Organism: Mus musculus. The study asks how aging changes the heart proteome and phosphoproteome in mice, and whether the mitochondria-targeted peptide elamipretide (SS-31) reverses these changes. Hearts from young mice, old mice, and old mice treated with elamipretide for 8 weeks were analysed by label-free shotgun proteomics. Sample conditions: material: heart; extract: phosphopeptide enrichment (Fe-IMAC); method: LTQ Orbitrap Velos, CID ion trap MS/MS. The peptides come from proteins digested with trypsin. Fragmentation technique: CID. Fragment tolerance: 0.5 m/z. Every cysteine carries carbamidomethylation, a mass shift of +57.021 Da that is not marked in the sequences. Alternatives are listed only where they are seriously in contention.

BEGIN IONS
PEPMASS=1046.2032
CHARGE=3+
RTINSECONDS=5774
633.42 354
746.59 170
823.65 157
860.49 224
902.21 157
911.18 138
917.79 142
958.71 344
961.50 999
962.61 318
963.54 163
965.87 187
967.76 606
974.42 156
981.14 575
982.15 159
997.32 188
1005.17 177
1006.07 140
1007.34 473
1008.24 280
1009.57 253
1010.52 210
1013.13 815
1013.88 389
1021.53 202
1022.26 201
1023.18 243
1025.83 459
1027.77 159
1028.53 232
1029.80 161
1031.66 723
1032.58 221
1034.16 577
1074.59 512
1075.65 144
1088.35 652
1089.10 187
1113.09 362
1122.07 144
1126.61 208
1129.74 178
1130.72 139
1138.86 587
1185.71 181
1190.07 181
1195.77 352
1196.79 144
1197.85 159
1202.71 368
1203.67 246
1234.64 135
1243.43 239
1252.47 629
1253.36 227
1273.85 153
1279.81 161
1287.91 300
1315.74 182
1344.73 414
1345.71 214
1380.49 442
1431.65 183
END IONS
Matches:
1. LDKFAAEHTIFASN(deam)TSSLQITNIANATTR, 40%
2. LDKFAAEHTIFASNTSSLQ(deam)ITNIANATTR, 40%
3. LDKFAAEHTIFASNTSSLQITNIANATTR with an M+1 precursor, 5%
Protein match: Hydroxyacyl-coenzyme A dehydrogenase, mitochondrial (Hadh, Q61425) | Organism: Mus musculus
Peaks accounted for for the first candidate:
633.42,y6
746.59,y7
860.49,y8
961.50,y9
962.61,y9 iso1
1023.18,b19-H2O++
1074.59,y10
1075.65,y10 iso1
1113.09,y21++
1126.61,b10
1202.71,y11
1203.67,y11 iso1
1315.74,y12
1344.73,b12
1345.71,b12 iso1
1431.65,b13 or b27++